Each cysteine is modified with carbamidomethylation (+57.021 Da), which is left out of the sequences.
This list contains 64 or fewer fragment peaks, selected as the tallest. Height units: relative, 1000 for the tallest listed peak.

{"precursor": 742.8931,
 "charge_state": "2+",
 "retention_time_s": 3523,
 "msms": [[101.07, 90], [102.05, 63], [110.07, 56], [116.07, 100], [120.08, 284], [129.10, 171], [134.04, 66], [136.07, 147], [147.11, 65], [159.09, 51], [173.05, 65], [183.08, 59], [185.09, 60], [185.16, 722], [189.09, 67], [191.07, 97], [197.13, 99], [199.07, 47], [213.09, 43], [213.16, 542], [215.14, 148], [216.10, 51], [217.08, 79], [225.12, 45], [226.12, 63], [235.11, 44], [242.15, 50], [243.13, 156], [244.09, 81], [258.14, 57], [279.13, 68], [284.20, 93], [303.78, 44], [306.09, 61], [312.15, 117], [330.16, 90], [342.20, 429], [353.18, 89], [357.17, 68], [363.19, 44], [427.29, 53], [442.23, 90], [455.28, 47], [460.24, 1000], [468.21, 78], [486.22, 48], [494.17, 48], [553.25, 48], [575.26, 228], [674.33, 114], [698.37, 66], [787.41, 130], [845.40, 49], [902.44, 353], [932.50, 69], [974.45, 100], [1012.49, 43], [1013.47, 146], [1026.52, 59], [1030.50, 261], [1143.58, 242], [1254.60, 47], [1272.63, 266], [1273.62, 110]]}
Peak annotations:
mz,ion
147.11,y1 +K
363.19,y3 +SE
460.24,y4 +P
575.26,y5 +D
674.33,y6 +V
787.41,y7 +L
902.44,y8 +D
1030.50,y9 +Q
1143.58,y10 +I
1272.63,y11 +E
213.16,b2 +VI
342.20,b3 +E
455.28,b4 +I
698.37,b6 +QD
129.10,y1-H2O
258.14,y2-H2O
442.23,y4-H2O
1012.49,y9-H2O
1013.47,y9-NH3
1254.60,y11-H2O
185.16,a2
427.29,a4
185.09,internal PS
189.09,internal SE-CO
199.07,internal SE-H2O
213.09,internal DP
215.14,internal IE-CO
216.10,internal QD-CO
217.08,internal SE
225.12,internal IE-H2O
242.15,internal IQ
243.13,internal IE
244.09,internal QD
312.15,internal VDP
357.17,internal IQD
486.22,internal EIQD
101.07,Q immonium
102.05,E immonium
Sequence: VIEIQDLVDPSEK
Probability correct: 99%
Formula: C65H109N15O24
Monoisotopic mass: 1483.7770 Da
Share of listed intensity explained: 75%
Backbone bonds with an ion: 10 of 12
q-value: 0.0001
Neutral mass: 1483.772 Da
Peptide ends: one end was not made by the enzyme

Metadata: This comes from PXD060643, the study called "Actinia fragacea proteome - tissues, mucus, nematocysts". Source organism: Actinia fragacea. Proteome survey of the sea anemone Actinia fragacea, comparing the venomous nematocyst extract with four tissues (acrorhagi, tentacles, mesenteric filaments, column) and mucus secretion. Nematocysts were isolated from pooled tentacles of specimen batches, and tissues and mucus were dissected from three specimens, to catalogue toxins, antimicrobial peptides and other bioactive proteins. Sample details: extract: SDT buffer protein extract, trypsin digest. Digestion protease: trypsin. MS/MS on Q Exactive HF, fragmentation by HCD.